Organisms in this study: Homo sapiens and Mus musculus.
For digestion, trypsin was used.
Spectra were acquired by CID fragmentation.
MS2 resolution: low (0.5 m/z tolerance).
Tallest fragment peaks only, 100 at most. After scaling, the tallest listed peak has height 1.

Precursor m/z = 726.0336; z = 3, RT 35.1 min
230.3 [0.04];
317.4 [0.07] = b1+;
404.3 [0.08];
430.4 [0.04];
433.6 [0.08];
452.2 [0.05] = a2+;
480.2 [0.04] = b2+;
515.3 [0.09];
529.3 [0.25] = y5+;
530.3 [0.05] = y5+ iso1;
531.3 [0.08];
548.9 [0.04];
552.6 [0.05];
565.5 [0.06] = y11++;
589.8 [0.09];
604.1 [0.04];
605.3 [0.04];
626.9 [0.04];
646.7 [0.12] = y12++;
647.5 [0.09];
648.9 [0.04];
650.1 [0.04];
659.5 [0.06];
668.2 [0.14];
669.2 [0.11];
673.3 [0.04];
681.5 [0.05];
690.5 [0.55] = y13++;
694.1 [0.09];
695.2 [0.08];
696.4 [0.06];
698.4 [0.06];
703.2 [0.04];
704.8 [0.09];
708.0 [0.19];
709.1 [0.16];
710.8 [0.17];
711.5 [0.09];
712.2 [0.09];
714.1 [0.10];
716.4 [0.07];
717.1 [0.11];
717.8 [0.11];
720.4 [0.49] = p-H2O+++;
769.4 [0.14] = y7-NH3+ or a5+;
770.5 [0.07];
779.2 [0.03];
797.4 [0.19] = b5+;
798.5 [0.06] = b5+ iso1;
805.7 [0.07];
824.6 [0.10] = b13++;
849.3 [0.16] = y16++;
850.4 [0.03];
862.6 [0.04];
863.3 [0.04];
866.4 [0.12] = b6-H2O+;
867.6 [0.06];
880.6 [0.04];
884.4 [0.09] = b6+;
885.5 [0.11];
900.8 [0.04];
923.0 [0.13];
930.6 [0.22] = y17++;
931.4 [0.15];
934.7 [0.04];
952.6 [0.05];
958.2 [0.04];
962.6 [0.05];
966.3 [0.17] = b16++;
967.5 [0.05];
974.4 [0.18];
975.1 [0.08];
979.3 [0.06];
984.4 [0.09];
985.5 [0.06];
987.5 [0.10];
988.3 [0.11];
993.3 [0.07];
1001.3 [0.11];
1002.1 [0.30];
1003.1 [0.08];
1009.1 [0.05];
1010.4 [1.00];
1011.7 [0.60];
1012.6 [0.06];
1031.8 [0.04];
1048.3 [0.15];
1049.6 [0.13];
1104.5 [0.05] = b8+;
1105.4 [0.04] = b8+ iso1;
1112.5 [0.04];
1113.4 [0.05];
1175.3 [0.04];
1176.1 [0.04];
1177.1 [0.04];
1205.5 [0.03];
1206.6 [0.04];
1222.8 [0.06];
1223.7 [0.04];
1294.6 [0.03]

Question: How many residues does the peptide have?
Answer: The peptide has 18 residues.

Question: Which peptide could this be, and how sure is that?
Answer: [+229.1629]-SYSTESYGASQTRPVSAR - confident

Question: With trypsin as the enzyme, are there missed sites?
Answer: Zero.